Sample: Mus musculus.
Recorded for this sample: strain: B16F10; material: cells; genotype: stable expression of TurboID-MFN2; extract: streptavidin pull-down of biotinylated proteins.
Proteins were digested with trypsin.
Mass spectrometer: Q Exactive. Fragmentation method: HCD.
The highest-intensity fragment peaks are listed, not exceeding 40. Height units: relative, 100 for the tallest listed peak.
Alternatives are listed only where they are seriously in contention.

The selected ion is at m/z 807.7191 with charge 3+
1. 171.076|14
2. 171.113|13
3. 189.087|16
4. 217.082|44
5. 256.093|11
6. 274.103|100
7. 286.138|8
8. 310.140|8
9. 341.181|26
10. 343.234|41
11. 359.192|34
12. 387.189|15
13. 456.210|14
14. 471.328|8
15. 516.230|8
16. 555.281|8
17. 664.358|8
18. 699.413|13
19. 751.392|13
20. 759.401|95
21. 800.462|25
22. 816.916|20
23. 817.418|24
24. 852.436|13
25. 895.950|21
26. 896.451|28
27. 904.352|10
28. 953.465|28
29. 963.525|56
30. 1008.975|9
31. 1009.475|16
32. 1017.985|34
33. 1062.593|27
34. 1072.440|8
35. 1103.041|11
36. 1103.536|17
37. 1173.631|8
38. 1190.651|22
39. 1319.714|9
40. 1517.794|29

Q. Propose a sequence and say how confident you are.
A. TDGLEDSADPTEQVYTNNKPVK (99%)

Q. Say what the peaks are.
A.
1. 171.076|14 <?>
2. 171.113|13 <int GL>
3. 189.087|16 <a2>
4. 217.082|44 <b2>
5. 256.093|11 <b3-H2O>
6. 274.103|100 <b3>
7. 286.138|8 <int DGL>
8. 310.140|8 <?>
9. 341.181|26 <?>
10. 343.234|41 <y3>
11. 359.192|34 <a4>
12. 387.189|15 <b4>
13. 456.210|14 <int PTEQ>
14. 471.328|8 <y4>
15. 516.230|8 <b5>
16. 555.281|8 <?>
17. 664.358|8 <?>
18. 699.413|13 <y6>
19. 751.392|13 <?>
20. 759.401|95 <y13²⁺>
21. 800.462|25 <y7>
22. 816.916|20 <y14²⁺>
23. 817.418|24 <y14²⁺ 13C>
24. 852.436|13 <y15²⁺>
25. 895.950|21 <y16²⁺>
26. 896.451|28 <y16²⁺ 13C>
27. 904.352|10 <b9>
28. 953.465|28 <y17²⁺>
29. 963.525|56 <y8>
30. 1008.975|9 <y18-H2O²⁺>
31. 1009.475|16 <y18-NH3²⁺>
32. 1017.985|34 <y18²⁺>
33. 1062.593|27 <y9>
34. 1072.440|8 <?>
35. 1103.041|11 <y20²⁺>
36. 1103.536|17 <y20²⁺ 13C>
37. 1173.631|8 <y10-NH3>
38. 1190.651|22 <y10>
39. 1319.714|9 <?>
40. 1517.794|29 <y13>

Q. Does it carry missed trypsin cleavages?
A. Count: 0.